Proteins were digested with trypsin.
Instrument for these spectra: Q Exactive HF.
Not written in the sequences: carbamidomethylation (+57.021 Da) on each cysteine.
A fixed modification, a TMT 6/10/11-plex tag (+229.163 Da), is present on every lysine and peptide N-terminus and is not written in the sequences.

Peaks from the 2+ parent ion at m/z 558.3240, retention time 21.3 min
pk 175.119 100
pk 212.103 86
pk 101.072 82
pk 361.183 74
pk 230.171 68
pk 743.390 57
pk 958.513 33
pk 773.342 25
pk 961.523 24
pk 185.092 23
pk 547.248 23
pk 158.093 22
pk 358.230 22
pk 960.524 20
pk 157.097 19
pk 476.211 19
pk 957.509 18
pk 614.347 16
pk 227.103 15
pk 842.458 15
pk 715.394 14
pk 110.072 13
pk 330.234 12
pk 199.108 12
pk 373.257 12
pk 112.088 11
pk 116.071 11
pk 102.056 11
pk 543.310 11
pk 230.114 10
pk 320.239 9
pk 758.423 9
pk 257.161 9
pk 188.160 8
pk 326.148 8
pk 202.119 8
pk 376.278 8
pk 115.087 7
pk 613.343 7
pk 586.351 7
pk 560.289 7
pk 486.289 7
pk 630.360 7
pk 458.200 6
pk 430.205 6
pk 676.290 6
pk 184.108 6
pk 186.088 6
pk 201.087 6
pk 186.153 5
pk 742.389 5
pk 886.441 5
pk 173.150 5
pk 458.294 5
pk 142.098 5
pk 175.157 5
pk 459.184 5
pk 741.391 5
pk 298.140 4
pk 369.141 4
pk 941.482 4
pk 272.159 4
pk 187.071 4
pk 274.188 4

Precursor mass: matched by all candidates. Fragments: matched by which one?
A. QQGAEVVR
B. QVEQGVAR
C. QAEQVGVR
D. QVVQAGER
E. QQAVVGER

QQGAEVVR (A).

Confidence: 0.99
Labelled peaks: 101.072 [imm. Q], 102.056 [imm. E], 112.088 [imm. R-NH3], 158.093 [y(1)-NH3], 175.119 [y(1)], 230.171 [cleaved tag], 257.161 [y(2)-NH3], 274.188 [y(2)], 330.234 [a(1)], 358.230 [b(1)], 373.257 [y(3)], 458.294 [a(2)], 486.289 [b(2)], 543.310 [b(3)], 586.351 [a(4)], 614.347 [b(4)], 630.360 [y(6)], 715.394 [a(5)], 741.391 [y(7)-NH3], 743.390 [b(5)], 758.423 [y(7)], 842.458 [b(6)]